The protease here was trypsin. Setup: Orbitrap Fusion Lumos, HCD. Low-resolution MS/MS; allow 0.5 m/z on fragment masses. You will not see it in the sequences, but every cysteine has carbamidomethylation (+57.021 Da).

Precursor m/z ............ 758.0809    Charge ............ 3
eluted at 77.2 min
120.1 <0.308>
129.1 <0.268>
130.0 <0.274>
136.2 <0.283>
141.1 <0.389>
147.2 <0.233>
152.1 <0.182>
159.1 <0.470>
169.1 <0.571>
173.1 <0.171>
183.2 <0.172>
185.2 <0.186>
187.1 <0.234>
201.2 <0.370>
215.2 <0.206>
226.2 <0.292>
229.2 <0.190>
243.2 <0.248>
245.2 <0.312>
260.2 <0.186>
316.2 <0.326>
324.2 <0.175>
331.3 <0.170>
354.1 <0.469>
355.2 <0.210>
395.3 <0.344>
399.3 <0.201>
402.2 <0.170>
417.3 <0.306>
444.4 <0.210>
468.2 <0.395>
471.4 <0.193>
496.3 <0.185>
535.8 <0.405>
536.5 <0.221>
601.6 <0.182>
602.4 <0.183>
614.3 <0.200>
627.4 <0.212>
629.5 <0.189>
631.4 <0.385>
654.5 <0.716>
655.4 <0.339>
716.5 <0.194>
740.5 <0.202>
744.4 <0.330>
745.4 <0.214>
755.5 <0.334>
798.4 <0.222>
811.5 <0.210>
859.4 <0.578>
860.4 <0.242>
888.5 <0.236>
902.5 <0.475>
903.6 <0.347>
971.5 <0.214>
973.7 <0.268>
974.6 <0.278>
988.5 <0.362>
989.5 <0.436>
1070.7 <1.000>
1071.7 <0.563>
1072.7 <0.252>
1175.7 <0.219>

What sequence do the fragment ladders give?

Precursor m/z 758.0809, charge 3+, neutral mass 2271.221 Da.

y-ion ladder, read starting at the C-terminus, from H2O plus a proton (19.018):
y1 147.2: +128.2 = K/Q
y2 260.2: +113.0 = L/I
y3 331.3: +71.1 = A
y4 444.4: +113.1 = L/I
y6 654.5: +210.1 = maybe L/I + P; order not shown
y7 755.5: +101.0 = T
y8 902.5: +147.0 = F
y9 973.7: +71.2 = A
y10 1070.7: +97.0 = P
Remaining mass between the last y ion and MH+: 1201.5 = a gap (residues unknown)

b ions: N-terminus first, starting mass one proton (1.007):
b2 226.2: +225.2 = maybe K/Q + P; order not shown
b3 354.1: +127.9 = K/Q
b4 468.2: +114.1 = N
b5 631.4: +163.2 = Y
b6 744.4: +113.0 = L/I
b7 859.4: +115.0 = D
b8 988.5: +129.1 = E

Joining the ladders at b 988.5 and y 1070.7: 214.0 = maybe D + V, or L/I + T; order not shown

That gives {225.2}(K/Q)NYLDE{214.0}PAFT{210.1}LAL(K/Q); these steps do not settle the rest. Each L may be isoleucine.

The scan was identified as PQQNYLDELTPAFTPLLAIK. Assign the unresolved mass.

PQ weighs 225.111, for the gap of 225.2.
LT weighs 214.132, for the gap of 214.0.
PL weighs 210.137, for the gap of 210.1.
The whole peptide comes to 2271.215 Da, against 2271.221 measured.

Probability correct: 99%
Fragment annotation: 120.1 immonium F; 129.1 y1-H2O; 136.2 immonium Y; 147.2 y1; 226.2 b2; 243.2 y2-NH3; 260.2 y2; 331.3 y3; 354.1 b3; 444.4 y4; 468.2 b4; 535.8 y10^2; 614.3 b5-NH3; 631.4 b5; 654.5 y6; 655.4 y6 M+1; 744.4 b6; 755.5 y7; 859.4 b7; 860.4 b7 M+1; 902.5 y8; 903.6 y8 M+1; 971.5 b8-NH3 or b17^2; 973.7 y9; 988.5 b8; 1070.7 y10; 1071.7 y10 M+1